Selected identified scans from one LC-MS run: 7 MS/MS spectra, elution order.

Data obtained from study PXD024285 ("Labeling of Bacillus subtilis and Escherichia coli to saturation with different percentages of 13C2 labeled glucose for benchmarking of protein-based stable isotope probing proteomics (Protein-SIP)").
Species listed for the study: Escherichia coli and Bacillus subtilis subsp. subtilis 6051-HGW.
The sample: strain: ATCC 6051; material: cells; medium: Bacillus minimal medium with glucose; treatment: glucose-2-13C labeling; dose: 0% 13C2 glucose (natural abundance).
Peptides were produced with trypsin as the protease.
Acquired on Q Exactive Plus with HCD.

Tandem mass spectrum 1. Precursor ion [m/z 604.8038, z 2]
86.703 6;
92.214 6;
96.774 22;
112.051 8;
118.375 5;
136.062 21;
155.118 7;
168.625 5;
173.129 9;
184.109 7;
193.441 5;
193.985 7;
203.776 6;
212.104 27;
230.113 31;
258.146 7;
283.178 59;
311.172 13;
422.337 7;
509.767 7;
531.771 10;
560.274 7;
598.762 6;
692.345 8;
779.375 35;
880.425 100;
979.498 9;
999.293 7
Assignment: AGTVTSSTVEEK, probability 0.90
Modified residues: none
Chemical formula: C49H85N13O22
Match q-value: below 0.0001
Protein: Heme-based aerotactic transducer HemAT (hemAT, O07621)
Fragment assignments: 212.104 = b3-H2O, 230.113 = b3, 258.146 = y2-H2O, 311.172 = b4-H2O, 531.771 = y10-H2O(2+), 560.274 = y11-H2O(2+), 692.345 = y6, 779.375 = y7, 880.425 = y8, 979.498 = y9

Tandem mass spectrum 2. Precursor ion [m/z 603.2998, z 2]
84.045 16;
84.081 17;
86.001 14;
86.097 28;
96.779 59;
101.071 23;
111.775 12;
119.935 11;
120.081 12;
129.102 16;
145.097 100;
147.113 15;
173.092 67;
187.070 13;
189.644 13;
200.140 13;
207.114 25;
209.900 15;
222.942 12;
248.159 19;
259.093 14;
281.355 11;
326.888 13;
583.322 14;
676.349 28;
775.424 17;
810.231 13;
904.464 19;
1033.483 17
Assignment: TAEEVDEALTK, probability 0.99
Modified residues: none
Chemical formula: C50H84N12O22
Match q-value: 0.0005
Protein: Bacilliredoxin BrxB (brxB, P54534)
Fragment assignments: 84.045 = Imm-E-H2O, 84.081 = Imm-K-NH3, 86.097 = Imm-L/I, 129.102 = y1-H2O, 145.097 = a2, 147.113 = y1, 173.092 = b2, 248.159 = y2, 259.093 = EE internal, 676.349 = y6, 775.424 = y7, 904.464 = y8

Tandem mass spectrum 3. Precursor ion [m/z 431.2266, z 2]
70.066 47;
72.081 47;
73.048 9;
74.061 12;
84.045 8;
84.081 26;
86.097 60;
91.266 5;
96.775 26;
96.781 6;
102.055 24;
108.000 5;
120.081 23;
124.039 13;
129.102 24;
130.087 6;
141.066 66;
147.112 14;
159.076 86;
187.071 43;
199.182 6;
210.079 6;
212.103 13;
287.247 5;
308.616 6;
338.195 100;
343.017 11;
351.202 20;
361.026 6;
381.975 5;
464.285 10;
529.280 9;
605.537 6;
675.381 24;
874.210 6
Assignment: GEPNLGFK, probability 0.95
Modified residues: none
Chemical formula: C39H60N10O12
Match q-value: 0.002
Fragment assignments: 70.066 = Imm-P, 84.045 = Imm-E-H2O, 84.081 = Imm-K-NH3, 86.097 = Imm-L/I, 102.055 = Imm-E, 120.081 = Imm-F, 129.102 = y1-H2O, 130.087 = y1-NH3, 147.112 = y1, 159.076 = a2, 187.071 = b2, 212.103 = PN internal, 338.195 = y6(2+), 351.202 = y3, 464.285 = y4, 529.280 = PNLGF internal, 675.381 = y6

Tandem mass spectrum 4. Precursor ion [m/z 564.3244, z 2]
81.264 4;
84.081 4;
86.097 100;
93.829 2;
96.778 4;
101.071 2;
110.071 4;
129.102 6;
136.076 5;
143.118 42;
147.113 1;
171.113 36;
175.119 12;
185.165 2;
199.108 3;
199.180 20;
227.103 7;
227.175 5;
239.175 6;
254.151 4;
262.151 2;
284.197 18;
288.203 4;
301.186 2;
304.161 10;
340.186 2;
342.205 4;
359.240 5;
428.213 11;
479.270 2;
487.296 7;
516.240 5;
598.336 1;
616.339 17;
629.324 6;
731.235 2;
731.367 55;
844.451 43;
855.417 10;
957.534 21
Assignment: AVILDEQAIR, probability 0.99
Modified residues: none
Chemical formula: C49H86N14O16
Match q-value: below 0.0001
Protein: Bifunctional protein PyrR (pyrR, P39765)
Fragment assignments: 86.097 = Imm-L/I, 101.071 = Imm-Q, 143.118 = a2, 171.113 = b2, 175.119 = y1, 199.180 = IL-CO internal, 227.175 = IL internal, 284.197 = b3, 288.203 = y2, 342.205 = ILD internal, 359.240 = y3, 479.270 = y8(2+), 487.296 = y4, 598.336 = y5-H2O, 616.339 = y5, 731.367 = y6, 844.451 = y7, 957.534 = y8

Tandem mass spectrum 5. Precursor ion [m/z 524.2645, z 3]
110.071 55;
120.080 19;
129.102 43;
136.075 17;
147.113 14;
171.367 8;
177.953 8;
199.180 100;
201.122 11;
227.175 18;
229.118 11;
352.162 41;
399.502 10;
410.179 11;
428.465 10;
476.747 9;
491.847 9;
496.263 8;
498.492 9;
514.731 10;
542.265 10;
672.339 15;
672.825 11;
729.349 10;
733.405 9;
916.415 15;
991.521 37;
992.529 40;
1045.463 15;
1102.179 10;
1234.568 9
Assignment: ILADLETLC[Carbamidomethyl]KEHE, probability 0.90
Modified residues: carbamidomethylation on C9
Chemical formula: C67H111N17O24S
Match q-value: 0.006
Protein: Bifunctional oligoribonuclease and PAP phosphatase NrnA (nrnA, O34600)
Fragment assignments: 110.071 = Imm-H, 199.180 = a2, 227.175 = b2, 542.265 = y4, 729.349 = y12(2+), 916.415 = y7, 1045.463 = y8

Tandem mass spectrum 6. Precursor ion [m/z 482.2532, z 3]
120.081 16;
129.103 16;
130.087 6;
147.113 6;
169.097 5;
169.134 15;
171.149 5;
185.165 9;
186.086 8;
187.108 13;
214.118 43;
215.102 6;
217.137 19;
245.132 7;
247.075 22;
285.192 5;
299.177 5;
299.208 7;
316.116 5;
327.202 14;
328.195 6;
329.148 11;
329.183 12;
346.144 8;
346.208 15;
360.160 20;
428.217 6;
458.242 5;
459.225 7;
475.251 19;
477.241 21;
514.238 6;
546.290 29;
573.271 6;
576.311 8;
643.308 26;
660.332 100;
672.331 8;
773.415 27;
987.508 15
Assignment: GGVIMDVINAEQAK, probability 0.99
Modified residues: none
Chemical formula: C61H105N17O21S
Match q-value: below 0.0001
Protein: Pyridoxal 5'-phosphate synthase subunit PdxS (pdxS, P37527)
Fragment assignments: 129.103 = y1-H2O, 130.087 = y1-NH3, 147.113 = y1, 186.086 = NA internal, 187.108 = DV-CO internal, 214.118 = b3, 215.102 = DV internal, 217.137 = IM-CO internal, 245.132 = IM internal, 247.075 = MD internal, 299.208 = a4, 327.202 = b4, 328.195 = y3-H2O, 329.183 = y3-NH3, 346.144 = MDV internal, 346.208 = y3, 360.160 = IMD internal, 428.217 = INAE internal, 458.242 = b5, 459.225 = VIMD internal, 475.251 = y4, 546.290 = y5, 573.271 = b6, 643.308 = y6-NH3, 660.332 = y6, 672.331 = b7, 773.415 = y7, 987.508 = y9

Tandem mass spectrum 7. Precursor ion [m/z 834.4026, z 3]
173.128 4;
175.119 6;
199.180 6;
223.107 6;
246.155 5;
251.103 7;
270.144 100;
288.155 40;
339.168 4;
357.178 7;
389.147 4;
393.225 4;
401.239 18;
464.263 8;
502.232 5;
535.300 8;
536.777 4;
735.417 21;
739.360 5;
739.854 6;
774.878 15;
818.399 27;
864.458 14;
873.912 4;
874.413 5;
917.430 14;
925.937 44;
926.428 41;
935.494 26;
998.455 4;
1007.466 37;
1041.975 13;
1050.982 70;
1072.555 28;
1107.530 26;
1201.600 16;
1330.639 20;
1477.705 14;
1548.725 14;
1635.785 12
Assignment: SSIISYSQSAFEEHAESIAAFAR, probability 0.99
Modified residues: none
Chemical formula: C110H165N29O38
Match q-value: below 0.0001
Protein: Histidinol dehydrogenase (hisD, O34651)
Fragment assignments: 175.119 = y1, 223.107 = SY-CO internal, 246.155 = y2, 251.103 = SY internal, 270.144 = b3-H2O, 288.155 = b3, 393.225 = y3, 401.239 = b4, 464.263 = y4, 535.300 = y5, 536.777 = y10(2+), 735.417 = y7, 739.360 = y13(2+), 774.878 = y14(2+), 818.399 = y15(2+), 864.458 = y8, 873.912 = y16-NH3(2+), 874.413 = y16-NH3(2+) isotope, 917.430 = y17-NH3(2+), 925.937 = y17(2+), 935.494 = y9, 998.455 = y18-H2O(2+), 1007.466 = y18(2+), 1041.975 = y19-H2O(2+), 1050.982 = y19(2+), 1072.555 = y10, 1107.530 = y20(2+), 1201.600 = y11, 1330.639 = y12, 1477.705 = y13, 1548.725 = y14, 1635.785 = y15